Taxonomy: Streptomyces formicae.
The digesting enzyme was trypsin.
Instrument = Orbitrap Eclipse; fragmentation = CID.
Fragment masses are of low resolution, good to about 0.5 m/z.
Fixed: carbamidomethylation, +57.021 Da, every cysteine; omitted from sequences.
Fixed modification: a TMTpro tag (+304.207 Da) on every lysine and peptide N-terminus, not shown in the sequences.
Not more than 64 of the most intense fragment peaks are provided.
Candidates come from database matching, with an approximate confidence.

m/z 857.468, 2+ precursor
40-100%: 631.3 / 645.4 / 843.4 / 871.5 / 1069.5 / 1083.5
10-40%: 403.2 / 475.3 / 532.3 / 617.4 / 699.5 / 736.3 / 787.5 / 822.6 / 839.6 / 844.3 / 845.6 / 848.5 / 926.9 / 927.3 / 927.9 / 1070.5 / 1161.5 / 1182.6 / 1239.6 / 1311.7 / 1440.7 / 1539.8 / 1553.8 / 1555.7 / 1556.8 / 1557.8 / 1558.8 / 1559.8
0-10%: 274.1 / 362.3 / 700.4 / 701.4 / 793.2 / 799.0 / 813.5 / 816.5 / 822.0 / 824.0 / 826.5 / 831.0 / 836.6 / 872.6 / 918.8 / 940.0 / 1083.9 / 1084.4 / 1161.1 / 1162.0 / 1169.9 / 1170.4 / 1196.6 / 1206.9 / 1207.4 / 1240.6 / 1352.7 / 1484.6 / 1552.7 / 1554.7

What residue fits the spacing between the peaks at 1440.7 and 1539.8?
A difference of 99.1 is observed; it matches valine (V), residue mass 99.1.

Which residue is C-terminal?
Arginine [R].

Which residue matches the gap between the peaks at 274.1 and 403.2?
Subtraction gives 129.1, which matches the residue mass of glutamate (E) (129.0).

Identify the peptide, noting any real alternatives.
GLGLPEPDLDEVR
Confidence: 0.99

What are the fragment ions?
- 274.1: y2
- 362.3: b1
- 403.2: y3
- 475.3: b2
- 532.3: b3
- 617.4: a4
- 631.3: y5
- 645.4: b4
- 843.4: y7
- 844.3: y7 isotope
- 848.5: precursor-18^2+
- 871.5: b6
- 872.6: b6 isotope
- 1069.5: y9
- 1070.5: y9 isotope
- 1083.5: b8
- 1182.6: y10
- 1196.6: b9
- 1239.6: y11
- 1240.6: y11 isotope
- 1311.7: b10
- 1352.7: y12
- 1440.7: b11
- 1539.8: b12